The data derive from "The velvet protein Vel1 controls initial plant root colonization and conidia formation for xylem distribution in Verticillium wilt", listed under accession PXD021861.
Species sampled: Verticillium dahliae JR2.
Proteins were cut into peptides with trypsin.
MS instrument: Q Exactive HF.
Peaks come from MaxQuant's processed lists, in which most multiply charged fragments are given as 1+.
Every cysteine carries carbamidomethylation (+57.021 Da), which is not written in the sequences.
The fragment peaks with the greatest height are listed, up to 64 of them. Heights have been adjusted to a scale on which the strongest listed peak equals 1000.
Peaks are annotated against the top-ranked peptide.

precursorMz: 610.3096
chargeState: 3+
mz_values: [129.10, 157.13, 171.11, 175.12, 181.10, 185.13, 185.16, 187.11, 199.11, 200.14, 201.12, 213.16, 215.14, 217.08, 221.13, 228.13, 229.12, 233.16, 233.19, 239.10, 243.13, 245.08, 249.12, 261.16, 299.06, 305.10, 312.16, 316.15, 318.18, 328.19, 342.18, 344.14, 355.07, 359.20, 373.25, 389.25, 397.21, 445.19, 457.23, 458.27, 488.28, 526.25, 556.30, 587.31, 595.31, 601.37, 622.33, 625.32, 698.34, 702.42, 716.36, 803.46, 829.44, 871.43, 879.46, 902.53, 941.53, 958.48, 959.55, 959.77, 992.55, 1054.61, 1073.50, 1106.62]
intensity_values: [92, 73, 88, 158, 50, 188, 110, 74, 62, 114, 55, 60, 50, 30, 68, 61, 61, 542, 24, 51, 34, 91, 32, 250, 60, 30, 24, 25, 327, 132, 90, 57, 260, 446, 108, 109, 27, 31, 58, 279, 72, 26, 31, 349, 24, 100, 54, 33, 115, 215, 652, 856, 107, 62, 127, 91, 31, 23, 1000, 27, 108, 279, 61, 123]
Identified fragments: y1 = 175.12, y3 = 359.20, y4 = 458.27, y5 = 587.31, y6 = 716.36, y7 = 829.44, y8 = 958.48, y9 = 1073.50, b2 = 213.16, b3 = 328.19, b5 = 556.30, b8 = 871.43, y3-17 = 342.18, y4-17^2 = 221.13, y6-18 = 698.34, b6-18 = 625.32, a2 = 185.16, int(VES) = 316.15, int(DVE) = 344.14, int(ESID) = 445.19, int(LDVE) = 457.23
Best hit: VLDVESIDEIEEVPSR
How sure: 0.99
PTMs: none | Chemical formula: C78H129N19O31 | Calculated monoisotopic mass: 1827.9102 Da | Mass error: -1.8 ppm | From protein: ADF-H domain-containing protein (BJF96_g3512, A0AA44WKR3) | Location: 122-137 | Organism: Verticillium dahliae